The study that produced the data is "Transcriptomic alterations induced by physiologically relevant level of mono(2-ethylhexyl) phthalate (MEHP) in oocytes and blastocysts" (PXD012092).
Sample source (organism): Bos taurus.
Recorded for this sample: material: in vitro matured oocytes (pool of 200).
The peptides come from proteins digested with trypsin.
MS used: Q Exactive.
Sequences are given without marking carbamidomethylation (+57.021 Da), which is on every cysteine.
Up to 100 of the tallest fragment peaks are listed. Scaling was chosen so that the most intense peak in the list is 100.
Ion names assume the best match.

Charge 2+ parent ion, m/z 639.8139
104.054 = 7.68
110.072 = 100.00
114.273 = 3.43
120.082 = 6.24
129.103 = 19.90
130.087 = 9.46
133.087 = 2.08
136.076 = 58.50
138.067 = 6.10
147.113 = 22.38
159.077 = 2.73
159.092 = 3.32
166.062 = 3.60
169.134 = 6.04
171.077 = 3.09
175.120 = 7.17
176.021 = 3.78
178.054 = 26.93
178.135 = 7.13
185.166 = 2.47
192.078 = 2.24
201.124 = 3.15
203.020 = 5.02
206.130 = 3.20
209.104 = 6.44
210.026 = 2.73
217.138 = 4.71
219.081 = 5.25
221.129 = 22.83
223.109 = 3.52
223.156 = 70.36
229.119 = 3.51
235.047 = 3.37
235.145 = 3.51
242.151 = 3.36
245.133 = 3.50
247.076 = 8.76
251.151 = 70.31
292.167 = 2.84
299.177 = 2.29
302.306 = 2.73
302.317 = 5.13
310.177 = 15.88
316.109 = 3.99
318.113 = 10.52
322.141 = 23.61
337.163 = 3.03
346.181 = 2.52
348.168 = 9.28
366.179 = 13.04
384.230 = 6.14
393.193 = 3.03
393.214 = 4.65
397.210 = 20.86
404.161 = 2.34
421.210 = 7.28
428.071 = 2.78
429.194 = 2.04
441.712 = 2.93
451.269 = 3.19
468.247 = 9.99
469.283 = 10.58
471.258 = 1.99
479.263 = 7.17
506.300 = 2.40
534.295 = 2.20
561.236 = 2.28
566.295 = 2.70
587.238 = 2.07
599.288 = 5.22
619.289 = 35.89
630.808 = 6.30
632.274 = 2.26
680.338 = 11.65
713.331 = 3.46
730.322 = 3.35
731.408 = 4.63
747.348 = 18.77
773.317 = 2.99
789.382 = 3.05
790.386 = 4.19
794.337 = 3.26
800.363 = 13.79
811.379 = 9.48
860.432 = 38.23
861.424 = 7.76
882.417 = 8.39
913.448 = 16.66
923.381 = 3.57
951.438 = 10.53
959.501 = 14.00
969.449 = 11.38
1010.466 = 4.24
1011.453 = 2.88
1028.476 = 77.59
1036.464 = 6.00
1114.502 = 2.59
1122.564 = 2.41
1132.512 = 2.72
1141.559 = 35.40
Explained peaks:
104.054 → immonium M
110.072 → immonium H
129.103 → y1-H2O
130.087 → y1-NH3
136.076 → immonium Y
147.113 → y1
159.077 → internal-AS
201.124 → internal-LS
223.156 → a2
229.119 → internal-LD
251.151 → b2
292.167 → y2-H2O
310.177 → y2
322.141 → internal-ASY
348.168 → b3-H2O
366.179 → b3
397.210 → y3
404.161 → internal-SNMA
441.712 → b8(2+)
451.269 → a4
468.247 → y4
479.263 → b4
566.295 → b5
599.288 → y5
630.808 → precursor-H2O(2+)
680.338 → b6
713.331 → y6
800.363 → y7
811.379 → b7
882.417 → b8
913.448 → y8
951.438 → b9-H2O
969.449 → b9
1010.466 → y9-H2O
1011.453 → y9-NH3
1028.476 → y9
1114.502 → b10-H2O
1132.512 → b10
1141.559 → y10
Top hit: HLDLSNMASYK (99%)
Mass error: +4.6 ppm
Backbone bonds with an ion: 10 of 10
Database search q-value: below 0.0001
From protein: Protein kinase C and casein kinase substrate in neurons 2 (PACSIN2, Q1RMR9)
Protein positions: 254-264
Organism: Bos taurus
Precursor neutral mass: 1277.613 Da